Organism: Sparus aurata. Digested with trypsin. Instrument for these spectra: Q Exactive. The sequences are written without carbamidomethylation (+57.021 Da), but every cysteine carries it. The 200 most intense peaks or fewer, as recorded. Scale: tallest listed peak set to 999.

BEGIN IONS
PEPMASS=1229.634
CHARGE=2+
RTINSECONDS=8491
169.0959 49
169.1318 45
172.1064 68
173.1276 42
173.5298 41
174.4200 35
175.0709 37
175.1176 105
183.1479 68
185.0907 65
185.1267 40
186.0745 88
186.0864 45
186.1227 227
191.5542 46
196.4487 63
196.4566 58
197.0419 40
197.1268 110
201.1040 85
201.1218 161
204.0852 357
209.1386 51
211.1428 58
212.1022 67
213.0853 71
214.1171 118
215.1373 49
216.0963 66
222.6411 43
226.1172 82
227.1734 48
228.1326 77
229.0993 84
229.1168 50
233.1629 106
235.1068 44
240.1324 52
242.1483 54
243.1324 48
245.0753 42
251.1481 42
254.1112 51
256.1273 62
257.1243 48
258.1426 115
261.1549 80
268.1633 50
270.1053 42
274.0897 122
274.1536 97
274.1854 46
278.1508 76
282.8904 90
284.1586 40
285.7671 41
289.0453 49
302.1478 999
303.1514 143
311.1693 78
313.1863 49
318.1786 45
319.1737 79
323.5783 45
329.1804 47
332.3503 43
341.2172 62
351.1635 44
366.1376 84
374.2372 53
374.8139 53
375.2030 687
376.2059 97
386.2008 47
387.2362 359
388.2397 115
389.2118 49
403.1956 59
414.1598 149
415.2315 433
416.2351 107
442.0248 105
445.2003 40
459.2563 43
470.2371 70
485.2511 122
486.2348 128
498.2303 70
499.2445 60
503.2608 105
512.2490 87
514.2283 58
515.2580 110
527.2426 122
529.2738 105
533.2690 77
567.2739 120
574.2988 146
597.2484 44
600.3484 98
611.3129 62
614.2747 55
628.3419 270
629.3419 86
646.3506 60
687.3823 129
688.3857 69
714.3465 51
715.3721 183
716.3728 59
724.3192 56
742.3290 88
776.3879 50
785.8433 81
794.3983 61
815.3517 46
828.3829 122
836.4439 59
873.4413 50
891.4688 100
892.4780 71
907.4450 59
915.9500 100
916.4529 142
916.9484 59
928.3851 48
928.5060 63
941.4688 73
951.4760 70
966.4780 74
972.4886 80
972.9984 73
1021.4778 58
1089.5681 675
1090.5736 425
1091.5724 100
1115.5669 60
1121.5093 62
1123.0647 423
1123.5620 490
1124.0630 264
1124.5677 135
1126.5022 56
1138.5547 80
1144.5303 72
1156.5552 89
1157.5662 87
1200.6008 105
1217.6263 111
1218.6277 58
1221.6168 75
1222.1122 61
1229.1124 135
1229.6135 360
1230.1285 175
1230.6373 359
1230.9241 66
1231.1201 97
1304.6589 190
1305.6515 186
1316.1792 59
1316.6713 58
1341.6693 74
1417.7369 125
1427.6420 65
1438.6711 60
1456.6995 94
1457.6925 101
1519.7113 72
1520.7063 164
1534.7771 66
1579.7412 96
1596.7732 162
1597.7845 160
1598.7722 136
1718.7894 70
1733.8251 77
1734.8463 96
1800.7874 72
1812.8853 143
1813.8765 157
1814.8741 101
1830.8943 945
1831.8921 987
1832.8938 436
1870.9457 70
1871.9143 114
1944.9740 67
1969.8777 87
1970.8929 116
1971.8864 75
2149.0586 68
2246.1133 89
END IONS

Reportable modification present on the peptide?
None to report.

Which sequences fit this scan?
#1 NVPGFLPSNDLSQPTGFLAQPMK: 0.90

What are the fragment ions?
y2 278.1508; y3 375.2030; y4 503.2608; y5 574.2988; y6 687.3823; y8 891.4688; y10 1089.5681; y11 1217.6263; y12 1304.6589; y13 1417.7369; y17 1830.8943; y17 2+ 915.9500; y18 2+ 972.4886; y21 2+ 1123.0647; b2 214.1171; b3 311.1693; b5 515.2580; b6 628.3419; y4-H2O 485.2511; y4-NH3 486.2348; y11-NH3 1200.6008; y17-H2O 1812.8853; y17-NH3 2+ 907.4450; b4-NH3 351.1635; b5-NH3 498.2303; b6-NH3 611.3129; a2 186.1227; a6 600.3484; precursor 2+ 1229.6135; int. PTG 256.1273; int. PGF 302.1478; int. LAQ 313.1863; int. GFL 318.1786; int. LSQ 329.1804; int. PTGF 403.1956; int. PSND 414.1598; int. PGFL 415.2315; int. PSNDL 527.2426; int. PSNDLS 614.2747; int. PGF iso1 303.1514; y3 iso1 376.2059; int. PGFL iso1 416.2351; b6 iso1 629.3419; y6 iso1 688.3857; y8 iso1 892.4780; y17 2+ iso1 916.4529; y17 2+ iso2 916.9484; y18 2+ iso1 972.9984; y10 iso1 1090.5736; y10 iso2 1091.5724; y21 2+ iso1 1123.5620; y21 2+ iso2 1124.0630; y21 2+ iso3 1124.5677; y11 iso1 1218.6277; y12 iso1 1305.6515; y17-H2O iso1 1813.8765; y17-H2O iso2 1814.8741; y17 iso1 1831.8921; y17 iso2 1832.8938

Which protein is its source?
CCR4-NOT transcription complex subunit 1 (CNOT1, A0A671VCP4), residues 1558 to 1580.

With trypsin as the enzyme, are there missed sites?
Missed cleavages: none.

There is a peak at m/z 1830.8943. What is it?
The ion observed at m/z 1830.8943 is y17. It represents the last 17 residues (PSNDLSQPTGFLAQPMK), charge 1+.